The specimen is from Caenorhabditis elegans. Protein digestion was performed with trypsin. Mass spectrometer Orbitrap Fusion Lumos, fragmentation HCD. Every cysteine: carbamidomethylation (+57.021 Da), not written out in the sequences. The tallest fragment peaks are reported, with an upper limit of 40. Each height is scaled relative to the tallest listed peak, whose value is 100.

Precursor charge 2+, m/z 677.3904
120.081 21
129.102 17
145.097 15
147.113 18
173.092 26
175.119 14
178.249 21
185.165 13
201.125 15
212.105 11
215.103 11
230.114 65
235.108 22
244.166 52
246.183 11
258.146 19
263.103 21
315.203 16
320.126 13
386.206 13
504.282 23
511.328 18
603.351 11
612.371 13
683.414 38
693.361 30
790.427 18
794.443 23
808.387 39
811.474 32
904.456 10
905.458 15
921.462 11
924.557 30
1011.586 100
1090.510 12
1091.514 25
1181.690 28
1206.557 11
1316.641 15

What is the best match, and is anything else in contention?
  TAGLSLQATGPIPK, probability 0.99

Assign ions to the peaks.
{"1011.586": "y(10)", "230.114": "b(3)", "244.166": "y(2)", "683.414": "y(7)", "811.474": "y(8)", "924.557": "y(9)", "1181.690": "y(12)", "173.092": "b(2)", "794.443": "y(8)-NH3", "258.146": "internal-GLS", "511.328": "y(5)", "147.113": "y(1)", "129.102": "y(1)-H2O", "201.125": "internal-LS", "145.097": "a(2)", "612.371": "y(6)", "212.105": "b(3)-H2O"}

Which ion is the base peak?
m/z 1011.586 = y(10); the last 10 residues (SLQATGPIPK), charge 1+.

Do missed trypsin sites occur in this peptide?
No, none.

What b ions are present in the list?
b2 and b3.

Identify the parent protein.
protein-histidine N-methyltransferase (set-27, Q9BL48), residues 98 to 111.